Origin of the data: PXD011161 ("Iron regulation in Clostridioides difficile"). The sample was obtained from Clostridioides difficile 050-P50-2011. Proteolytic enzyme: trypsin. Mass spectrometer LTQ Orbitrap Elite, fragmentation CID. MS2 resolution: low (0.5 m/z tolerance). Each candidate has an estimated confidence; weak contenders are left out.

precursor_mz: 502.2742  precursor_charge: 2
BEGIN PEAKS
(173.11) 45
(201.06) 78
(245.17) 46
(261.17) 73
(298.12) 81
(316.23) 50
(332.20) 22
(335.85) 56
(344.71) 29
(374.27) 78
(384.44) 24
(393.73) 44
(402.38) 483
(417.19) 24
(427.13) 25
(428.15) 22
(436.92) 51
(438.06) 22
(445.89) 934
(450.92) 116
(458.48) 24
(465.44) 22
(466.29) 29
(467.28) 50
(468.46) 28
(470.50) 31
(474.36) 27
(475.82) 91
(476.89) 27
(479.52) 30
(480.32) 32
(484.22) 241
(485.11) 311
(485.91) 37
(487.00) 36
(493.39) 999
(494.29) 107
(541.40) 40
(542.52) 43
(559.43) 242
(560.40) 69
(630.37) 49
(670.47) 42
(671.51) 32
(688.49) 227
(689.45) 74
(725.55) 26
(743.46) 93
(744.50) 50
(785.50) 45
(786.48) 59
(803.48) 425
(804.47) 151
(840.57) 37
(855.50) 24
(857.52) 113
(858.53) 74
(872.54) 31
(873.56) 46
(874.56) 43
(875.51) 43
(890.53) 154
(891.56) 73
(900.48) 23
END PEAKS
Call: LSDEGKINK, near certain
Molecular formula: C42H74N12O16; Precursor error: -0.7 ppm; Explained intensity: 75%; Bonds covered: 7 of 8; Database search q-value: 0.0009; Observed mass: 1002.534 Da; Residues the ladder does not order: G5-K6
Peak identities: 173.11 = a2+; 261.17 = y2+; 298.12 = b3-H2O+; 316.23 = b3+; 374.27 = y3+; 402.38 = y7++; 445.89 = y8++; 484.22 = b5-H2O+; 493.39 = precursor-H2O++; 541.40 = y5-H2O+; 559.43 = y5+; 560.40 = y5+ isotope; 630.37 = b6+; 670.47 = y6-H2O+; 688.49 = y6+; 689.45 = y6+ isotope; 743.46 = b7+; 744.50 = b7+ isotope; 785.50 = y7-H2O+; 786.48 = y7-NH3+; 803.48 = y7+; 804.47 = y7+ isotope; 857.52 = b8+; 858.53 = b8+ isotope; 872.54 = y8-H2O+; 873.56 = y8-NH3+; 890.53 = y8+; 891.56 = y8+ isotope